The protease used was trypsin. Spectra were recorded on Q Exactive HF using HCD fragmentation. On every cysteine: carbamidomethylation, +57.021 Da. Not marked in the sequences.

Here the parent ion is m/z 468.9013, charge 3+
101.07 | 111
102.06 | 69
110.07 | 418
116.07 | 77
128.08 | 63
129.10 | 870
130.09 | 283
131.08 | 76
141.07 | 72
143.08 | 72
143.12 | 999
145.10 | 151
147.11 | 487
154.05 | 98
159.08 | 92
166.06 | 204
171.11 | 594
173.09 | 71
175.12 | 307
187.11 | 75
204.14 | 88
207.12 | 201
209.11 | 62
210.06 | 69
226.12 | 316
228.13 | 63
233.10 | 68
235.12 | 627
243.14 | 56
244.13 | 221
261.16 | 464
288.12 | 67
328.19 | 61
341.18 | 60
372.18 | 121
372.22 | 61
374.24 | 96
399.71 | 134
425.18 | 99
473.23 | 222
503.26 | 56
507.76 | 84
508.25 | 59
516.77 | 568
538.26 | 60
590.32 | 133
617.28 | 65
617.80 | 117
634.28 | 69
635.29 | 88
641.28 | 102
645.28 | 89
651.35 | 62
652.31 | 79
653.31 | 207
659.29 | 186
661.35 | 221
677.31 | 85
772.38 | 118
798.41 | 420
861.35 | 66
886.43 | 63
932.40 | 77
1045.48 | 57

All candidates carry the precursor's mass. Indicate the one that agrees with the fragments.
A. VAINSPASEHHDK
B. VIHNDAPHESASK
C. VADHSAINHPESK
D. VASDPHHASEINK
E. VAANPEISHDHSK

Answer: D
Matched b and y ions: 4 for A, 2 for B, 5 for C, 12 for D and 4 for E.

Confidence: almost certain, 99%
Interpreted peaks:
102.06 → imm(E)
110.07 → imm(H)
129.10 → y1-18
130.09 → y1-17
131.08 → y2^2+
141.07 → AS-18 internal
143.12 → a2
147.11 → y1
159.08 → AS internal
171.11 → b2
207.12 → PH-28 internal
228.13 → IN internal
235.12 → PH internal
243.14 → y2-18
244.13 → y2-17
261.16 → y2
288.12 → ASE internal
372.18 → PHH internal
374.24 → y3
399.71 → y7^2+
425.18 → HASE internal
507.76 → y9-18^2+
508.25 → y9-17^2+
516.77 → y9^2+
590.32 → y5
617.80 → y11^2+
653.31 → y12^2+
659.29 → PHHASE internal
661.35 → y6
798.41 → y7